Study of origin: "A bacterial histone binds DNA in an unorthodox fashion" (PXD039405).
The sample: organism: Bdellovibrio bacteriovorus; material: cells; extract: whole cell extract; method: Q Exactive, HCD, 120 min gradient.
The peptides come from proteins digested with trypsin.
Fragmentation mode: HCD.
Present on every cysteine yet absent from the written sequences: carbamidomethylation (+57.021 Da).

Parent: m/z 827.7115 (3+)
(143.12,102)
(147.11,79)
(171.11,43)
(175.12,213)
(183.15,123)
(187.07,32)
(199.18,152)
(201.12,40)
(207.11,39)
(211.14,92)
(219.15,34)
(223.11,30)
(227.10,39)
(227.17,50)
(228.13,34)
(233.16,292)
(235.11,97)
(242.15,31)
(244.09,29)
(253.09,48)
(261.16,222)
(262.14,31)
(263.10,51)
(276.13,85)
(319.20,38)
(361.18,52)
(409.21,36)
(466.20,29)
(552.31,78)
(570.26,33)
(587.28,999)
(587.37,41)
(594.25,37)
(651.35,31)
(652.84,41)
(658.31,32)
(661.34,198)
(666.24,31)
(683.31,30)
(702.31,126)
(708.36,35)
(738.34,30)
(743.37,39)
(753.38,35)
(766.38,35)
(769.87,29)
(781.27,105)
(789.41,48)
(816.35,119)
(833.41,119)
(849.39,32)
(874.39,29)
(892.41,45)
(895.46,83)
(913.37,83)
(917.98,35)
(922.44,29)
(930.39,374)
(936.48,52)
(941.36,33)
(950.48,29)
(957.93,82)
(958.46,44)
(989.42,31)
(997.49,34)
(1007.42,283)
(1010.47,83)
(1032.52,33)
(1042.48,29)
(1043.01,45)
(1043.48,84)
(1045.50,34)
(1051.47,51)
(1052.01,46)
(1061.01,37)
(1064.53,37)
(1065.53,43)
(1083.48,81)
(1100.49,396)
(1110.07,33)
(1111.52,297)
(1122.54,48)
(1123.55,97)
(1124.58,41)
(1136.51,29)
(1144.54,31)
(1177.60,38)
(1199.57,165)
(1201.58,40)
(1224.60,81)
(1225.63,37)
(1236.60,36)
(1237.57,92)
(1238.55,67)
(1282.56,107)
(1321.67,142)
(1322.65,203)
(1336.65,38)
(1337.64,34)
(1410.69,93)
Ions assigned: 143.12 int GI-CO, 171.11 int GI, 175.12 y1+, 187.07 int AD, 199.18 a2+, 207.11 int SF-CO, 227.10 int PE, 227.17 b2+, 228.13 int QV, 235.11 int SF, 263.10 int FD, 276.13 int FQ, 361.18 y3+, 570.26 y5-NH3+, 587.28 y5+, 658.31 b7+, 702.31 y6+, 816.35 y7+, 874.39 b9-H2O+, 892.41 b9+, 913.37 y8-NH3+, 930.39 y8+, 989.42 b10-H2O+, 1007.42 b10+, 1043.48 y9+, 1083.48 y10-NH3+, 1100.49 y10+, 1136.51 b11-H2O+, 1199.57 y11+, 1282.56 b12+
Assignment: LLDGSGDSFDFQVGINNDPEADR (99%)
Modified residues: none; Error: +1.4 ppm; Bond coverage: 13 of 22; Order taken from the database: D3-D7, S8-F9, F11-Q12, P19-E20, A21-D22